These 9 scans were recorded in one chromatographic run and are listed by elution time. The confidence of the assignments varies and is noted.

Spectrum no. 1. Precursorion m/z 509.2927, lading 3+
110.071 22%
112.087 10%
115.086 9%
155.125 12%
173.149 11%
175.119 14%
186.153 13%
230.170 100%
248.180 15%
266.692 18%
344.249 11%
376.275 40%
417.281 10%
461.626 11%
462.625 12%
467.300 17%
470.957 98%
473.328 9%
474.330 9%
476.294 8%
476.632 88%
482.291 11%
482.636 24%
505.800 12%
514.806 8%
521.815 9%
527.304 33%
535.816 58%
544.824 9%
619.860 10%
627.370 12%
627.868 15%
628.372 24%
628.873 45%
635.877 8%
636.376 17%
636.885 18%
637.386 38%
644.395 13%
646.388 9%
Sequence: (tmt)-RAQS(ph)IERK(tmt) [0.90]
Peak identities: 230.170 cleaved tag; 476.632 precursor-H3PO4+++; 376.275 y1+; 266.692 y2++; 644.395 y3-NH3+; 112.087 Imm-R-NH3; 521.815 y7-H3PO4++

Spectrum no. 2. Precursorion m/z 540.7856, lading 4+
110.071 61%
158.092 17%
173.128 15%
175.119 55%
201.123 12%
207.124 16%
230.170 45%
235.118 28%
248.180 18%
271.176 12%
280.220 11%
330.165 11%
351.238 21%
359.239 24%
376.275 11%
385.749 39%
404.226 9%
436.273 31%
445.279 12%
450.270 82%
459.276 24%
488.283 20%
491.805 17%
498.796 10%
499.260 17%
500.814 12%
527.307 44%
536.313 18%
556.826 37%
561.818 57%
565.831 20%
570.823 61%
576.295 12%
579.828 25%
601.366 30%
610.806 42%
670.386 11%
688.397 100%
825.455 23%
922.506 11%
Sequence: (tmt)-K(tmt)NS(ph)EPGSPHSLEALR [0.99]
Peak identities: 688.397 y6+; 450.270 b4-H3PO4++; 110.071 Imm-H; 570.823 b7-H3PO4++; 175.119 y1+; 230.170 cleaved tag; 527.307 b6-H3PO4++; 610.806 b7-H2O++; 385.749 b3-H3PO4++; 601.366 y5+; 235.118 internal PH; 359.239 y3+; 825.455 y7+; 351.238 b2++; 488.283 y4+; 158.092 y1-NH3+; 499.260 b4++; 207.124 internal PH-CO; 173.128 internal SL-CO; 271.176 y2-NH3+; 576.295 b6++; 201.123 internal SL; 922.506 y8+; 330.165 internal SLE; 670.386 y6-H2O+; 498.796 b5-H3PO4++; 404.226 y7-H2O++

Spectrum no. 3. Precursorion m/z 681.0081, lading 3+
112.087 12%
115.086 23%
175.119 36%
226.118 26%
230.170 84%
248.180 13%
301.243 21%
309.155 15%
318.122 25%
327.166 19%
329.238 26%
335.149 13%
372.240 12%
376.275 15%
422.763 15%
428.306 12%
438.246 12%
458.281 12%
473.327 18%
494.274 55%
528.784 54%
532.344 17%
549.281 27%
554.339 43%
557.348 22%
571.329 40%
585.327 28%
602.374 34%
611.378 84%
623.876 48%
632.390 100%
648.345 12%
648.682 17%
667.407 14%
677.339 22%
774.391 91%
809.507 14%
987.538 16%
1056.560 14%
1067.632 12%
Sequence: (tmt)-LRGQSTDS(ph)LPQTIC(cam)R [0.99]
Peak identities: 774.391 y6+; 230.170 cleaved tag; 494.274 b7++; 528.784 b8-H3PO4++; 175.119 y1+; 585.327 b9-H3PO4++; 549.281 y4+; 318.122 y2-NH3+; 677.339 y5+; 327.166 internal PQT; 648.682 precursor-H3PO4+++ isotope; 987.538 b7+; 309.155 internal PQT-H2O; 667.407 b4-NH3+; 1056.560 b8-H3PO4+; 335.149 y2+; 648.345 precursor-H3PO4+++; 112.087 Imm-R-NH3

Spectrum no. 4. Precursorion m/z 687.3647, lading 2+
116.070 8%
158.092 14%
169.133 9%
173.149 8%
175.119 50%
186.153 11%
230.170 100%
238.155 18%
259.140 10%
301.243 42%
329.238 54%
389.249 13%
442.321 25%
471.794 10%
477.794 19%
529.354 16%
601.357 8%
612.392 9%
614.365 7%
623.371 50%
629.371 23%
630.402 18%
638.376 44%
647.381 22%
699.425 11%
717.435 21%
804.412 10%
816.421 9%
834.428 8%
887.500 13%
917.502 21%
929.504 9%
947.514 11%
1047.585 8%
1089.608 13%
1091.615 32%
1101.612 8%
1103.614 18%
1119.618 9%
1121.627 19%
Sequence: (tmt)-VLSTSST(ph)LTR [0.75]; alternatively (tmt)-VLSTSS(ph)TLTR [0.20]
Too few site-determining ions to place the modification firmly.
Peak identities (first sequence): 230.170 cleaved tag; 329.238 b1+; 175.119 y1+; 638.376 precursor-H3PO4++; 301.243 a1+; 442.321 b2+; 717.435 b5+; 630.402 b4+; 529.354 b3+; 158.092 y1-NH3+; 389.249 y3+; 887.500 b7-H3PO4+; 947.514 y9-H3PO4+; 699.425 b5-H2O+; 259.140 y2-NH3+; 612.392 b4-H2O+; 834.428 y8-H3PO4+

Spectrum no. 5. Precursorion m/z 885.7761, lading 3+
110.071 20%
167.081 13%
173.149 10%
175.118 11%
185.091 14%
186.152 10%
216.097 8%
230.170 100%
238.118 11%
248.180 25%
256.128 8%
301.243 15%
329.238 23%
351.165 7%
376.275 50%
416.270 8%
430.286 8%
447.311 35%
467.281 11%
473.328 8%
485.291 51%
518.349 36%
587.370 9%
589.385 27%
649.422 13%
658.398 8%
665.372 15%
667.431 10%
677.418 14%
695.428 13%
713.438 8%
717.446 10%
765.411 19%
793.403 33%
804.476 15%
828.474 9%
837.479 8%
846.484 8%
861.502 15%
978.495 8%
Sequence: (tmt)-VSS(ph)PLPSPSAM(ox)TDAANSQAAAK(tmt) [0.85]
Peak identities: 230.170 cleaved tag; 485.291 b3-H3PO4+; 376.275 y1+; 518.349 y3+; 447.311 y2+; 793.403 b5+; 589.385 y4+; 329.238 b1+; 765.411 a5+; 301.243 a1+; 804.476 y6+; 185.091 internal PS; 167.081 internal PS-H2O; 695.428 b5-H3PO4+; 238.118 internal PSA-H2O; 717.446 y5+; 256.128 internal PSA; 416.270 b2+; 430.286 y2-NH3+; 216.097 internal SQ

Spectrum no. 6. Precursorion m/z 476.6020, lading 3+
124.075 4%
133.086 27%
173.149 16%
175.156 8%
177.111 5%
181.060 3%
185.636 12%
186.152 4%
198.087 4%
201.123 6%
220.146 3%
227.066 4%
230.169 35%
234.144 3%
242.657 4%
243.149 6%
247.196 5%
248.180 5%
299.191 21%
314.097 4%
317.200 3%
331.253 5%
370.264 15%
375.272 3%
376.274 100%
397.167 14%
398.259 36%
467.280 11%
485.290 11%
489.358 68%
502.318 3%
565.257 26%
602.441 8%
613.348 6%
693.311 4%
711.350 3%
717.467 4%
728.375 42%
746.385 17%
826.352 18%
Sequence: (tmt)-S(ph)VSQDLIK(tmt) [0.99]
Peak identities: 376.274 y1+; 489.358 y2+; 728.375 b5-H3PO4+; 398.259 b2-H3PO4+; 230.169 cleaved tag; 565.257 b3-H2O+; 826.352 b5+; 397.167 b1+; 485.290 b3-H3PO4+; 602.441 y3+; 613.348 b4-H3PO4+; 717.467 y4+; 693.311 b4-H2O+

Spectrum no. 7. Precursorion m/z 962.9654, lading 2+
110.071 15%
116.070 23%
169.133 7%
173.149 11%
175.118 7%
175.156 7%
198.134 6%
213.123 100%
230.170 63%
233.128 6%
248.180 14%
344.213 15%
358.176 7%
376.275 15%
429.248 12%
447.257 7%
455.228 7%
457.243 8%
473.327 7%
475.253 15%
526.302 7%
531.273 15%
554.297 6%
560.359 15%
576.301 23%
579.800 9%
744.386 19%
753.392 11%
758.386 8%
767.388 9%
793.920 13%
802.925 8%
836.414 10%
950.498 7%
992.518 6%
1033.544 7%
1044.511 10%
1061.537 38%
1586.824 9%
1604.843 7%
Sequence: (tmt)-NMTPYRS(ph)PPPYVPP [0.99]
Peak identities: 213.123 y2+; 230.170 cleaved tag; 1061.537 b7-H3PO4+; 116.070 y1+; 576.301 b3+; 344.213 b1+; 531.273 b7-H3PO4++; 475.253 b2+; 836.414 b5+; 579.800 b8-H3PO4++; 758.386 b11-H3PO4++; 457.243 b2-H2O+; 447.257 a2+; 358.176 internal PPY; 455.228 internal PPPY; 554.297 internal PPPYV; 992.518 b6+

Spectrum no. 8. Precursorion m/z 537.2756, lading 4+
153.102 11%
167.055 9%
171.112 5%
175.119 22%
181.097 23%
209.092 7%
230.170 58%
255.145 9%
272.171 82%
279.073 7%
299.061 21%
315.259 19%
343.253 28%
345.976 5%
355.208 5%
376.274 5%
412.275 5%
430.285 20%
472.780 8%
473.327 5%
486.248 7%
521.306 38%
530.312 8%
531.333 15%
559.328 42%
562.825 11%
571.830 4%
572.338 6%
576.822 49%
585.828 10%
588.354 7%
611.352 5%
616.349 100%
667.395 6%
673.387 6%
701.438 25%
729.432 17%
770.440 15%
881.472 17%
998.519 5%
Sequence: (tmt)-ISEGLPT(ph)PTK(tmt)MT(ph)PR [0.98]
Peak identities: 616.349 b4+; 272.171 y2+; 230.170 cleaved tag; 559.328 b3+; 521.306 y7-H3PO4++; 343.253 b1+; 701.438 a5+; 175.119 y1+; 430.285 b2+; 315.259 a1+; 729.432 b5+; 531.333 a3+; 255.145 y2-NH3+; 472.780 y6-H3PO4++; 588.354 a4+; 486.248 y4-H3PO4+; 279.073 internal PT(ph); 412.275 b2-H2O+; 355.208 y3-H3PO4+; 171.112 internal GL

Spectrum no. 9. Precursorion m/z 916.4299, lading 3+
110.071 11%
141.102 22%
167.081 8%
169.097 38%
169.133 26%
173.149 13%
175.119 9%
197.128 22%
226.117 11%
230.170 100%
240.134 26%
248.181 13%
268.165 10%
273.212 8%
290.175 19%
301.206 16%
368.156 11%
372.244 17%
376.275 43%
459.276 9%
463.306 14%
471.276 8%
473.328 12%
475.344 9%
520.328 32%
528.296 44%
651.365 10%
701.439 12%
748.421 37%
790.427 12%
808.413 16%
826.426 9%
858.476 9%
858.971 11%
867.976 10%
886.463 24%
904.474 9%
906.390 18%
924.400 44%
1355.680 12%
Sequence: (tmt)-AASS(ph)PSNPAALPVASDSS(ph)PMGSK(tmt) [0.65]; alternatively (tmt)-AASS(ph)PSNPAALPVASDS(ph)SPMGSK(tmt) [0.25]; alternatively (tmt)-AASS(ph)PSNPAALPVAS(ph)DSSPMGSK(tmt) [0.05]
Too few site-determining ions to place the modification firmly.
Peak identities (first sequence): 230.170 cleaved tag; 528.296 b4-H3PO4+; 924.400 b7+; 376.275 y1+; 169.097 internal PA; 748.421 y5+; 520.328 y3+; 169.133 internal PV-CO; 240.134 internal PAA; 197.128 internal PV; 141.102 internal PA-CO; 906.390 b7-H2O+; 372.244 b2+; 301.206 b1+; 463.306 y2+; 651.365 y4+; 268.165 internal PVA; 826.426 b7-H3PO4+; 459.276 b3+; 904.474 y7-H3PO4+; 273.212 a1+

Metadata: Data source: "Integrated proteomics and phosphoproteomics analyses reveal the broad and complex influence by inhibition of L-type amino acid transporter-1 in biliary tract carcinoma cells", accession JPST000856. The sample is from Homo sapiens. Recorded for this sample: strain: HuCCT1; material: biliary tract cancer cells; extract: IMAC phosphopeptide enrichment. Proteins were subjected to digestion with trypsin. Mass spectrometer used: Q Exactive.